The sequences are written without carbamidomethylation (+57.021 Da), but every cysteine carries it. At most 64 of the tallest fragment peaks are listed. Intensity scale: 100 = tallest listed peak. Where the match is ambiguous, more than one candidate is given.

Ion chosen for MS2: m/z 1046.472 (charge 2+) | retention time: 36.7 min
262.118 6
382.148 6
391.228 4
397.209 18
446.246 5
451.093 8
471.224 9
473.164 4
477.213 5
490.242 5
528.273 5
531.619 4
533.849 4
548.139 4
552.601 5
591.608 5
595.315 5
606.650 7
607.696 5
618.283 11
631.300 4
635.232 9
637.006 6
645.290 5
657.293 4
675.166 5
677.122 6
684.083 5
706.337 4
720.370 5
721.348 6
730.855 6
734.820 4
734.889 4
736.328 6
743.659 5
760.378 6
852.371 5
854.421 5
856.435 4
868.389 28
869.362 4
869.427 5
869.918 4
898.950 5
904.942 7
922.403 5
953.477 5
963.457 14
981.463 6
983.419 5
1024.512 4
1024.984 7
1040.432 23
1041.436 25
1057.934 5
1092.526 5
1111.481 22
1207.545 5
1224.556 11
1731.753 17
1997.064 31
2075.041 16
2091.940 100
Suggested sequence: FNVQESYLAGDPNEMYSK (confidence 0.99)
Formula: C92H134N22O32S | Monoisotopic mass: 2090.9255 Da | Bond coverage: 10 of 17 | Protein match: LPS-assembly protein LptD (lptD, Q57E55) | Location: 375-392 | Organism: Brucella abortus
Ion assignments:
2091.940,p
868.389,b7
1041.436,y9 isotope
1040.432,y9
1111.481,y10
397.209,y3
1731.753,y15
963.457,b8-18
1224.556,b11
618.283,b5
471.224,internal-NVQE
262.118,b2
981.463,b8
953.477,a8
983.419,y8
1207.545,b11-17
657.293,y5

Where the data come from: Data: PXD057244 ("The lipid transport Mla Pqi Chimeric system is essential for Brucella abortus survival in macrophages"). The sample was prepared from Brucella abortus. The sample: material: cell lysate; extract: Strep-tag affinity pull-down of MpcA (MagStrep XT beads). The protease here was trypsin. The spectra were recorded on timsTOF Pro.